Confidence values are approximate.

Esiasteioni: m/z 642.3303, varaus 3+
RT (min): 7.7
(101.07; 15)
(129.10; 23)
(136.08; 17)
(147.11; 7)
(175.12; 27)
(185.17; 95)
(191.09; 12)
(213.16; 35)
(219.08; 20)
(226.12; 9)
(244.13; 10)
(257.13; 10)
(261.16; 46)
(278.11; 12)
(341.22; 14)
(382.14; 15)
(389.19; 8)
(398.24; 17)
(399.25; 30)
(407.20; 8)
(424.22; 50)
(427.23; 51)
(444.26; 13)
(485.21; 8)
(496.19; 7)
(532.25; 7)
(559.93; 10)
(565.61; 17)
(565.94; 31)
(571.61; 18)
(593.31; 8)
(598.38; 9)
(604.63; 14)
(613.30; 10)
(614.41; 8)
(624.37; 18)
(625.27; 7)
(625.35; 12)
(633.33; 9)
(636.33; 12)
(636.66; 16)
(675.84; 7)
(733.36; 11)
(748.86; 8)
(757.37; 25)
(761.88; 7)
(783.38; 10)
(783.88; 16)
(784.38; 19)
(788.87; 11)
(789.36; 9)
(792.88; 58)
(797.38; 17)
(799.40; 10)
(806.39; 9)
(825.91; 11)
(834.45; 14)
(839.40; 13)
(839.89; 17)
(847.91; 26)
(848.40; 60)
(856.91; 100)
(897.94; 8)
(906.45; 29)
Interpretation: IVQAYERHESVKNNHT [99%]
Modifications: none
Theoretical neutral mass: 1923.9551 Da
Precursor error: +7.2 ppm
Explained intensity: 50%
Bond coverage: 9 of 15
Taxon: Nitratidesulfovibrio vulgaris
Ions assigned: 101.07 immonium Q, 136.08 immonium Y, 185.17 a2, 213.16 b2, 257.13 y2, 341.22 b3, 485.21 y4, 571.61 y14³⁺, 604.63 y15³⁺, 613.30 y5, 636.33 prec-H2O³⁺, 636.66 prec-NH3³⁺, 675.84 y11²⁺, 748.86 y12-NH3²⁺, 757.37 y12²⁺, 783.88 y13-H2O²⁺, 784.38 y13-NH3²⁺, 792.88 y13²⁺, 799.40 y7, 847.91 y14-H2O²⁺, 848.40 y14-NH3²⁺, 856.91 y14²⁺, 897.94 y15-NH3²⁺, 906.45 y15²⁺

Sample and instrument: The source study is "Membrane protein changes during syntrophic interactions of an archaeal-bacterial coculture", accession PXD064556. Species in the dataset: Nitratidesulfovibrio vulgaris str. Hildenborough and Methanococcus maripaludis S2. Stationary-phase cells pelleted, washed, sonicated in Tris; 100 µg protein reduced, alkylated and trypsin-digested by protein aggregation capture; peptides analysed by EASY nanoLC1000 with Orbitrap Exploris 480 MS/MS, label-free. Sample details: material: whole cells; medium: CCMA medium, anaerobic, 37 °C; time: stationary phase. Protease for the digest: trypsin. The mass spectrometer used was Orbitrap Exploris 480, with HCD as the fragmentation method.